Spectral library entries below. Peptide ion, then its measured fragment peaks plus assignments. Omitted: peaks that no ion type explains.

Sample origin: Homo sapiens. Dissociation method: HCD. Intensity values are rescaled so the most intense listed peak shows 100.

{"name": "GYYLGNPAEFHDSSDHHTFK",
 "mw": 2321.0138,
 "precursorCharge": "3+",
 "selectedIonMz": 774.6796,
 "x": [110.072, 120.082, 129.103, 130.087, 136.076, 147.113, 193.098, 221.093, 277.156, 294.181, 298.142, 334.176, 384.158, 395.232, 532.287, 669.344, 818.864, 819.361, 827.864, 828.365, 904.390, 904.887, 913.406, 969.940, 1042.964, 1210.513, 1357.590],
 "rel": [20, 9, 7, 18, 100, 8, 26, 15, 3, 3, 3, 2, 15, 2, 5, 7, 2, 3, 15, 18, 6, 8, 22, 14, 3, 7, 2],
 "ion": ["imm H", "imm F", "y1-H2O", "y1-NH3", "imm Y", "y1", "a2", "b2", "y2-NH3", "y2", "internal PAE", "internal YLG", "b3", "y3", "y4", "y5", "y14-H2O²⁺", "b8-NH3", "y14²⁺", "y14²⁺+i", "y16-H2O²⁺", "y16-NH3²⁺", "y16²⁺", "y17²⁺", "y18-NH3²⁺", "y10", "y11"]}
ID confidence: very high

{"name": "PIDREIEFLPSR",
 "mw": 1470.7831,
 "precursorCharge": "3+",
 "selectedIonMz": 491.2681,
 "x": [102.056, 120.081, 158.093, 175.119, 180.105, 183.150, 211.144, 262.152, 306.161, 342.177, 359.204, 427.225, 472.286, 573.819, 611.316, 619.358, 631.332, 687.873, 724.402, 748.402, 853.441, 972.517, 1000.510],
 "rel": [13, 100, 14, 64, 8, 39, 10, 7, 17, 18, 83, 20, 17, 21, 14, 24, 35, 59, 9, 15, 37, 9, 18],
 "ion": ["imm E", "imm F", "y1-NH3", "y1", "y3²⁺", "a2", "b2", "y2", "b5²⁺", "y3-NH3", "y3", "b7²⁺", "y4", "y9²⁺", "b5", "y5", "y10²⁺", "y11²⁺", "b6", "y6", "b7", "y8-H2O", "b8"]}
ID confidence: very high

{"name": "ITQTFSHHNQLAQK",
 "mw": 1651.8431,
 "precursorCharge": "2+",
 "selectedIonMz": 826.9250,
 "x": [101.071, 110.071, 129.102, 130.086, 147.112, 187.143, 197.127, 200.102, 212.102, 215.138, 225.096, 230.113, 257.160, 258.143, 275.170, 313.185, 325.187, 346.207, 426.235, 459.291, 587.341, 597.784, 598.284, 654.321, 655.832, 689.842, 701.389, 710.848, 711.347, 753.870, 754.378, 761.370, 770.381, 787.404, 797.390, 815.399, 818.412, 838.444, 975.497, 1062.531, 1194.549, 1307.630, 1310.651, 1378.667],
 "rel": [86, 18, 73, 16, 56, 33, 14, 16, 18, 15, 11, 32, 68, 78, 43, 11, 34, 100, 13, 42, 10, 53, 56, 18, 14, 38, 54, 12, 37, 13, 17, 10, 47, 14, 11, 12, 43, 59, 16, 44, 34, 37, 19, 37],
 "ion": ["imm Q", "imm H", "y1-H2O", "y1-NH3", "y1", "a2", "b2-H2O", "internal AQ", "internal TQ-H2O", "b2", "internal SH", "internal TQ", "y2-H2O", "y2-NH3", "y2", "internal QLA", "b3-H2O", "y3", "b4-H2O", "y4", "y5", "b10²⁺", "b10²⁺+i", "b11²⁺", "y11²⁺", "b12²⁺", "y6", "y12-H2O²⁺", "y12-NH3²⁺", "b13²⁺", "b13²⁺+i", "y13-H2O²⁺", "y13²⁺", "a7", "b7-H2O", "b7", "precursor-NH3²⁺", "y7", "y8", "y9", "b10", "b11", "y11", "b12"]}
ID confidence: very high

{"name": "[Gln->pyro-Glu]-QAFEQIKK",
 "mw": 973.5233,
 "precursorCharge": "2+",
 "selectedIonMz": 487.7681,
 "x": [101.071, 101.107, 102.055, 120.080, 129.102, 130.086, 147.112, 155.081, 183.075, 214.153, 240.097, 242.148, 242.185, 249.121, 257.196, 258.108, 258.180, 275.206, 277.116, 302.148, 314.194, 330.144, 387.162, 388.293, 396.732, 405.174, 432.250, 459.183, 476.212, 479.260, 498.337, 499.326, 516.349, 587.243, 627.379, 628.367, 645.392, 792.455],
 "rel": [6, 1, 10, 100, 52, 25, 37, 14, 8, 1, 6, 3, 9, 6, 5, 9, 3, 22, 15, 5, 1, 11, 3, 7, 8, 9, 1, 10, 4, 3, 5, 7, 10, 4, 8, 3, 14, 4],
 "ion": ["imm Q", "imm K", "imm E", "imm F", "y1-H2O", "y1-NH3", "y1", "a2", "b2", "internal QI-CO", "internal EQ-H2O", "internal QI", "internal IK", "internal FE-CO", "y2-H2O", "internal EQ", "y2-NH3", "y2", "internal FE", "a3", "y5-H2O²⁺", "b3", "internal FEQ-H2O", "y3", "y6²⁺", "internal FEQ", "y7²⁺", "b4", "internal AFEQ", "precursor-NH3²⁺", "y4-H2O", "y4-NH3", "y4", "b5", "y5-H2O", "y5-NH3", "y5", "y6"]}
ID confidence: very high